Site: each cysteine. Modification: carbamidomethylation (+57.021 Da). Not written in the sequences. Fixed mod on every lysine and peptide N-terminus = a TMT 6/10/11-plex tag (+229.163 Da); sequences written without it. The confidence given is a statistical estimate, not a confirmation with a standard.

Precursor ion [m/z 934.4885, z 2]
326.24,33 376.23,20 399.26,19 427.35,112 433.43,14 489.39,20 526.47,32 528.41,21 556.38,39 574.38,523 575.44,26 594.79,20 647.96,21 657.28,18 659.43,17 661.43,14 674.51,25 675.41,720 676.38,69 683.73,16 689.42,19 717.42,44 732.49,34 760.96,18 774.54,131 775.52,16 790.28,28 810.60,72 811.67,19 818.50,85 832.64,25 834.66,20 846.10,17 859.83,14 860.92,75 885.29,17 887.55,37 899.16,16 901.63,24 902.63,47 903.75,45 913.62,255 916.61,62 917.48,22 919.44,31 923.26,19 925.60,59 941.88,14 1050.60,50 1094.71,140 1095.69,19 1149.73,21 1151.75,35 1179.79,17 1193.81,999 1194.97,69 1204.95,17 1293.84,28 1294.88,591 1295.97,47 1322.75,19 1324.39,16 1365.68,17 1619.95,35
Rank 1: GSETLTLYVTPEVTE - 0.99
PTMs: only the fixed ones
Formula: C80[13C]4H135N16[15N]O30
Calculated monoisotopic mass: 1866.9665 Da
Explained intensity: 77%
Bond coverage: 6 of 14
Source protein: Serine protease HTRA2, mitochondrial (Htra2, Q9JIY5)
Protein positions: 444-458
Fragment matches: {"y5-18": 556.38, "y5": 574.38, "y5+i": 575.44, "y6": 675.41, "y6+i": 676.38, "b5": 717.42, "y7": 774.54, "y7+i": 775.52, "b6": 818.50, "b7-18": 913.62, "prec-18(2+)": 925.60, "y9": 1050.60, "b8": 1094.71, "b8+i": 1095.69, "y10": 1151.75, "b9": 1193.81, "b9+i": 1194.97, "b10": 1294.88, "b10+i": 1295.97, "b13": 1619.95}

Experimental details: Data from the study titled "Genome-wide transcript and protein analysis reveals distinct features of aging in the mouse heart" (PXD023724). Species of origin: Mus musculus. The sample: strain: Diversity Outbred; material: heart; mixed in run: 10 mice of ages 6, 12 and 18 months, both sexes. Protein digestion was performed with trypsin. Run on Orbitrap Fusion, fragmented with CID. MS2 resolution: low (0.5 m/z tolerance).